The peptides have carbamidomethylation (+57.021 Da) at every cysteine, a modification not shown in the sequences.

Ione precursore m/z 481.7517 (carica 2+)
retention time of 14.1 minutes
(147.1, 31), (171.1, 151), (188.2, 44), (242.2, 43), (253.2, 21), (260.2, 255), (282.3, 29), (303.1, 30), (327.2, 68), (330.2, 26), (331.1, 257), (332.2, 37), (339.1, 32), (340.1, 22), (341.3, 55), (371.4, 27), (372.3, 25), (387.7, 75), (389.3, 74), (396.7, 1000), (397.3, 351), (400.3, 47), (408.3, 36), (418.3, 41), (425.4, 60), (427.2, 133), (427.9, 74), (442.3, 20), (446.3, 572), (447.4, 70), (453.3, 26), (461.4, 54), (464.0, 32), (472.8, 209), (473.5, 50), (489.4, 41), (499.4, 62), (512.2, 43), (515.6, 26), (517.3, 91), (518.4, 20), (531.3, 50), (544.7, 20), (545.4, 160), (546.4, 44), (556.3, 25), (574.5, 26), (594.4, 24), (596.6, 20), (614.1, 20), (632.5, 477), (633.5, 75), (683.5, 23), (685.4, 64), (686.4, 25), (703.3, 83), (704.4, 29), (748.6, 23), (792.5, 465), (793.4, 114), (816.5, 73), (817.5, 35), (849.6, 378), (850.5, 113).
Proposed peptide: LGCSVGELK (very strong, 99%)
Calculated mass: 961.4903 Da
Precursor error: -1.5 ppm
Explained intensity: 76%
Backbone bonds with an ion: 8 of 8
Protein match: LysM domain-containing protein (Tb05.45E22.300, Q57Z45)
Organism: Trypanosoma brucei
Residues the ladder does not order: none
Fragment annotation: 147.1 y1, 171.1 b2, 242.2 y2-H2O, 260.2 y2, 303.1 a3, 331.1 b3, 371.4 y3-H2O, 389.3 y3, 396.7 y7^2+, 400.3 b4-H2O, 418.3 b4, 446.3 y4, 447.4 y4 M+1, 472.8 prec-H2O^2+, 517.3 b5, 518.4 b5 M+1, 545.4 y5, 546.4 y5 M+1, 556.3 b6-H2O, 632.5 y6, 633.5 y6 M+1, 685.4 b7-H2O, 686.4 b7-H2O M+1, 703.3 b7, 704.4 b7 M+1, 792.5 y7, 793.4 y7 M+1, 816.5 b8, 817.5 b8 M+1, 849.6 y8, 850.5 y8 M+1

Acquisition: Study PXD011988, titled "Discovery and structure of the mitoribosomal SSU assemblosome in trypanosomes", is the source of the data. The sample was prepared from Trypanosoma brucei brucei TREU927. Conditions of this sample: strain: TREU927; material: affinity-purified mitoribosomal small subunit assembly intermediate. Peptides were generated by digestion with trypsin. The peptides were measured on LTQ Orbitrap Elite. Fragment tolerance: 0.5 m/z.